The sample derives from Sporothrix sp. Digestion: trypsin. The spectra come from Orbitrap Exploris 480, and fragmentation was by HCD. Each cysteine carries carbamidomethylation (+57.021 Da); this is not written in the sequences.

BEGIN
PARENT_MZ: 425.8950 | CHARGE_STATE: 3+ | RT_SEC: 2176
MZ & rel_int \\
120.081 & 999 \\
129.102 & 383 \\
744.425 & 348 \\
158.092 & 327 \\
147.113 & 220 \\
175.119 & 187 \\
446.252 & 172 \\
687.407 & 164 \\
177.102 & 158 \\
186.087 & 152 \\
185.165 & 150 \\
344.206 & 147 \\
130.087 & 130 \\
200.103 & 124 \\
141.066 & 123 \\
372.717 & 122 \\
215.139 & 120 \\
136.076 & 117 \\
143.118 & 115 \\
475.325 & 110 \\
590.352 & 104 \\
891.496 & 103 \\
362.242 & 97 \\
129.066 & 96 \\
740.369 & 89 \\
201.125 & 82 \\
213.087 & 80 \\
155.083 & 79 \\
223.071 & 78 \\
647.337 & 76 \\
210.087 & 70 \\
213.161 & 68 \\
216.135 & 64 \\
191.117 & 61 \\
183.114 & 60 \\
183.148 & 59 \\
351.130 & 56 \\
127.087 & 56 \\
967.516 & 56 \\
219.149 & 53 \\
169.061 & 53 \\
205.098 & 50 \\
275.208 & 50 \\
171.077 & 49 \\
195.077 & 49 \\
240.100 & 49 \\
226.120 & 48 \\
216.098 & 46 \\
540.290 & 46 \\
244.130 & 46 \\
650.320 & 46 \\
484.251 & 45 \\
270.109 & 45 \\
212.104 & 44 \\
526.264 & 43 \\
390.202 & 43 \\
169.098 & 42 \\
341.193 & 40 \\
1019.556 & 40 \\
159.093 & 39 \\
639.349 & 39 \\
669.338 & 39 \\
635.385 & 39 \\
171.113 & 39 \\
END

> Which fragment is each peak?
147.113 (y1+ +K) | 275.208 (y2+ +K) | 362.242 (y3+ +S) | 475.325 (y4+ +L) | 590.352 (y5+ +D) | 687.407 (y6+ +P) | 344.206 (y6++) | 744.425 (y7+ +G) | 372.717 (y7++) | 891.496 (y8+ +F) | 446.252 (y8++) | 1019.556 (y10+ +GA) | 186.087 (b2+ +NA) | 129.102 (y1-H2O+) | 130.087 (y1-NH3+) | 169.061 (b2-NH3+) | 240.100 (b3-NH3+) | 158.092 (a2+) | 127.087 (internal GP-CO) | 129.066 (internal AG) | 155.083 (internal GP) | 177.102 (internal FG-CO) | 183.114 (internal LS-H2O) | 200.103 (internal AAG) | 201.125 (internal LS) | 205.098 (internal FG) | 213.087 (internal PD) | 216.135 (internal SK) | 270.109 (internal GPD) | 120.081 (imm(F))

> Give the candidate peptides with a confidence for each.
1) NAAGAFGPDLSKK (0.99)

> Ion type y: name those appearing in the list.
y1, y2, y3, y4, y5, y6, y7, y8 and y10.

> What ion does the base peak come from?
mz=120.081; ion=imm(F); description=the immonium ion of phenylalanine